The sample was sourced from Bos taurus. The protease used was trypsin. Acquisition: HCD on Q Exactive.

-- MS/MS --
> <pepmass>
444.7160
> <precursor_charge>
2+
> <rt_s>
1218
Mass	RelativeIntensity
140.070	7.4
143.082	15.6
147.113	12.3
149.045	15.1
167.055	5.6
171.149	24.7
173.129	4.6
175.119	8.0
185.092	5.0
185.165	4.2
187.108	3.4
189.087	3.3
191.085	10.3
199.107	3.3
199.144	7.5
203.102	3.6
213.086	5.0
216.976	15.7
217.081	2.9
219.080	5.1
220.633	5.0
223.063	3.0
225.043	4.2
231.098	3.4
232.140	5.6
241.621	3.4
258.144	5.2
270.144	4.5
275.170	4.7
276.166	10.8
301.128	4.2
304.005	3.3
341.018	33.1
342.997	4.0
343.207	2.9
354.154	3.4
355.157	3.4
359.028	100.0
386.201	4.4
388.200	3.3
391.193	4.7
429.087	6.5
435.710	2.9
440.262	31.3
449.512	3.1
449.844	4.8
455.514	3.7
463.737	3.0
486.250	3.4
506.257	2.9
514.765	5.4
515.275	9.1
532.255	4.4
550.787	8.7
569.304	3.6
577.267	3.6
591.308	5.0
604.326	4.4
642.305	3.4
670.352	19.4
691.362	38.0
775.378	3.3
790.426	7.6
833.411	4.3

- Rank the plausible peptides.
  SMTEPPAR
Probability correct: 98%

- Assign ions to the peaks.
  440.262,y4
670.352,y6
191.085,a2
175.119,y1
219.080,b2
220.633,y4++
569.304,y5
343.207,y3
435.710,precursor-H2O++

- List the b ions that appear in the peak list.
  b2.

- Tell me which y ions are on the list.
  y1, y3, y4, y5 and y6.